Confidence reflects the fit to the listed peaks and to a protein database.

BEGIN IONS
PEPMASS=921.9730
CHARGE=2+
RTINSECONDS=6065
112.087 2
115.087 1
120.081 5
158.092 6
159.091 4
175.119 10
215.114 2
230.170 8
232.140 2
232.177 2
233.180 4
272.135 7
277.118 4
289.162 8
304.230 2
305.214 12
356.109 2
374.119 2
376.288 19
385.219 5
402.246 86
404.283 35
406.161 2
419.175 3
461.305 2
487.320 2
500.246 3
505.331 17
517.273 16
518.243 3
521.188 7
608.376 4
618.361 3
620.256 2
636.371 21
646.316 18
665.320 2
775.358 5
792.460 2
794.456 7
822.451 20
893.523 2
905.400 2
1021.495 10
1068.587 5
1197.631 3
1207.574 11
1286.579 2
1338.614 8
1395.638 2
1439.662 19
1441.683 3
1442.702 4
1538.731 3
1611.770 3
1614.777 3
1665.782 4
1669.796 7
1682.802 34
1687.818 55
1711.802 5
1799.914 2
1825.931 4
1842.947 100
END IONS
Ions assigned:
175.119 → y1
232.140 → y2
289.162 → y3
402.246 → y4
517.273 → y5
646.316 → y6
775.358 → y7
1021.495 → y9
1207.574 → y10
1338.614 → y11
1439.662 → y12
404.283 → b1
505.331 → b2
636.371 → b3
822.451 → b4
1068.587 → b6
1197.631 → b7
158.092 → y1-NH3
215.114 → y2-NH3
272.135 → y3-NH3
385.219 → y4-NH3
500.246 → y5-NH3
905.400 → y8-NH3
487.320 → b2-H2O
618.361 → b3-H2O
376.288 → a1
608.376 → a3
794.456 → a4
1842.947 → prec
277.118 → int FE
356.109 → int EED-H2O
374.119 → int EED
406.161 → int FEE
419.175 → int TMW
518.243 → int TMWV
521.188 → int FEED
112.087 → imm(R-NH3)
120.081 → imm(F)
159.091 → imm(W)
305.214 → cleaved tag
Peptide: (+304.21)-VTMWVFEEDIGGR (firm, 99%)
Modifications: a TMTpro tag on the N-terminus
Formula: C77[13C]7H128N18[15N]2O24S
Calculated mass: 1841.9307 Da
Mass error: +0.4 ppm
Explained intensity: 76%
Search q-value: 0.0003
Organism: Rattus norvegicus
Order not shown by the fragments: V5-F6

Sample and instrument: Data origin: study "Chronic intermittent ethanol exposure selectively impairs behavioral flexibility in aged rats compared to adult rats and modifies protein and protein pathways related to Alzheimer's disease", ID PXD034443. Species of origin: Rattus norvegicus. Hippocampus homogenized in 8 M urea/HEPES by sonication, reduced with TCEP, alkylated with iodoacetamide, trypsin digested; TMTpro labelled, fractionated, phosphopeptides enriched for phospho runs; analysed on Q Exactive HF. Enzymatic digestion was performed using trypsin. Instrument = Q Exactive HF.